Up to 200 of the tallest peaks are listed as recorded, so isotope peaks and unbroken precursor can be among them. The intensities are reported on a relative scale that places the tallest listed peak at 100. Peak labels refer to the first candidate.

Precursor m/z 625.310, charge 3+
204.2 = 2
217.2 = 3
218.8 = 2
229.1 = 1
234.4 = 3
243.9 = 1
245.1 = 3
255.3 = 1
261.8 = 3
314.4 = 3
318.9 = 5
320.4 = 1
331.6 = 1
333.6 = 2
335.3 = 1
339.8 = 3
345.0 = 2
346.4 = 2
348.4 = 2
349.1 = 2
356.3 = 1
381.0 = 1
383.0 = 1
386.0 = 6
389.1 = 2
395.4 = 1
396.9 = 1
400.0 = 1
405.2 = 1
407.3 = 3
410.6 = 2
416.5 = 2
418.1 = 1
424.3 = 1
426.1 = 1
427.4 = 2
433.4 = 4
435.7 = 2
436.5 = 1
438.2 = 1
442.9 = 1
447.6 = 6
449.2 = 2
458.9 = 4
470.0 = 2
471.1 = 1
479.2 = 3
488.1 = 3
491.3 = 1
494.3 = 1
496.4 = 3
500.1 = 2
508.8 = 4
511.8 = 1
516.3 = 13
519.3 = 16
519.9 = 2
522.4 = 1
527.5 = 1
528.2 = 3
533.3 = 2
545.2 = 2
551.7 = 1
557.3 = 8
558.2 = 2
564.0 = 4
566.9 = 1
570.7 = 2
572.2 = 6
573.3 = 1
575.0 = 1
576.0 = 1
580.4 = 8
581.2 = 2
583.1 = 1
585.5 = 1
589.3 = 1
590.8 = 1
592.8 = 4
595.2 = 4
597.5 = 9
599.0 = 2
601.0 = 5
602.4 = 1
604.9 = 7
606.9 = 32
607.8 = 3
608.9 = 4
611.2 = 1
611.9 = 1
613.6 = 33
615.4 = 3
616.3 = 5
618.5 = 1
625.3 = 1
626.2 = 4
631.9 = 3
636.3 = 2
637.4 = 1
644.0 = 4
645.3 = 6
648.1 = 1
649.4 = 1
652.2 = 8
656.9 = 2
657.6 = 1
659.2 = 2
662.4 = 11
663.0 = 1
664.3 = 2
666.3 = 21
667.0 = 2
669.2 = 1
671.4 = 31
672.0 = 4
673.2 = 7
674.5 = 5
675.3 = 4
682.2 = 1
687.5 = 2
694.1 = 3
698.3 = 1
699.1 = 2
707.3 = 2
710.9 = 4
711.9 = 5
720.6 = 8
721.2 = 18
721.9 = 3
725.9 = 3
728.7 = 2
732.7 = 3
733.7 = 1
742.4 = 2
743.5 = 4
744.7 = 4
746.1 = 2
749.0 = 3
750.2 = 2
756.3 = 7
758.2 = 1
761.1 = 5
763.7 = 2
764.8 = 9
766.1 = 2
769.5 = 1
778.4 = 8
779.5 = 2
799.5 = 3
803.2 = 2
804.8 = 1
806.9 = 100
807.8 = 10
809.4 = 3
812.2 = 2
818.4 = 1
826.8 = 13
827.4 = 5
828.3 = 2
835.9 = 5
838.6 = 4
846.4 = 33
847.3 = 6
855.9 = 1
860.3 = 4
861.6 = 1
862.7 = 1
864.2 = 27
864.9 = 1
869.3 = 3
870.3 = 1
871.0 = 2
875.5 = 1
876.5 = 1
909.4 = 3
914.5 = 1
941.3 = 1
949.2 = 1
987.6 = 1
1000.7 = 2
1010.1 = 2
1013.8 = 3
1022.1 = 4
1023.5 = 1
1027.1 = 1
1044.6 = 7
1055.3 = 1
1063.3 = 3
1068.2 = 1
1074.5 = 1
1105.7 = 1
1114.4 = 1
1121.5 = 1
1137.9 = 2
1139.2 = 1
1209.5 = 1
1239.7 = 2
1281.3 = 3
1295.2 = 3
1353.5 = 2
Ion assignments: 519.3 y5, 666.3 y6, 557.3 y10++, 606.9 y11++, 671.4 y12++, 721.2 y13++, 806.9 y15++, 864.2 y16++, 662.4 b6, 516.3 b5-NH3, 826.8 b15-H2O++, 778.4 y14++ or b14++
Peptide candidates:
* FNGDVEVKDGFFTVN[+0.9840]GK: 95%
Calculated mass: 1872.8894 Da | Cleavages seen: 8 of 16 | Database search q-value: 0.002 | Residues whose order the peaks leave open: G3-D4, K8-F11, T13-K17

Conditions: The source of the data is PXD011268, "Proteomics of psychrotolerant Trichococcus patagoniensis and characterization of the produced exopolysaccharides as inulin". The sample comes from Trichococcus patagoniensis. Enzymatic digestion was performed using trypsin. Spectra were recorded on LTQ Orbitrap using CID fragmentation. Fragment masses are of low resolution, good to about 0.5 m/z.